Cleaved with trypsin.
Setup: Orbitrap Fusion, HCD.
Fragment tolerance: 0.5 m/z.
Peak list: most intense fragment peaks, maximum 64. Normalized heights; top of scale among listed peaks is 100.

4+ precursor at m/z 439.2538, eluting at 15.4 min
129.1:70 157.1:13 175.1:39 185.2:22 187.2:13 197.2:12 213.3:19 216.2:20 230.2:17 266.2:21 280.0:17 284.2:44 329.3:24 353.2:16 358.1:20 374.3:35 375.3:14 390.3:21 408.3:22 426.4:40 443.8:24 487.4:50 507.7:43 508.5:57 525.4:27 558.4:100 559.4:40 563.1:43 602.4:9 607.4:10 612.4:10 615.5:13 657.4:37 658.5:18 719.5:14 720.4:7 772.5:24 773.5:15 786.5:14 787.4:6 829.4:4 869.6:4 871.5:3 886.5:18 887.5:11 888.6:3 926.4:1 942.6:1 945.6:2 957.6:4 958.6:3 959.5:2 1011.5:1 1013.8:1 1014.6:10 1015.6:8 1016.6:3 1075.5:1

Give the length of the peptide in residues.
Residues: 17.

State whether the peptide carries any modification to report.
No modification to report.

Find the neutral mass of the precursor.
1752.986 Da; that is (m/z − 1.00728) times 4.

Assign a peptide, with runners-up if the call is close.
KLPSVSQGANDVALAKR
Chance of being right: 99%
Other candidates: n/a

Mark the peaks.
{"175.1": "y1", "374.3": "y3", "487.4": "y4", "558.4": "y5", "280.0": "y5^2", "657.4": "y6", "329.3": "y6^2", "772.5": "y7", "886.5": "y8", "957.6": "y9", "1014.6": "y10", "507.7": "y10^2", "615.5": "y12^2", "426.4": "b4", "525.4": "b5", "612.4": "b6", "157.1": "y1-H2O", "869.6": "y8-NH3", "408.3": "b4-H2O", "390.3": "b8-H2O^2", "443.8": "y8^2 or y13^3", "559.4": "y5+i", "658.5": "y6+i", "773.5": "y7+i", "887.5": "y8+i", "958.6": "y9+i", "1015.6": "y10+i"}

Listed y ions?
y1, y3, y4, y5, y6, y7, y8, y9, y10 and y12.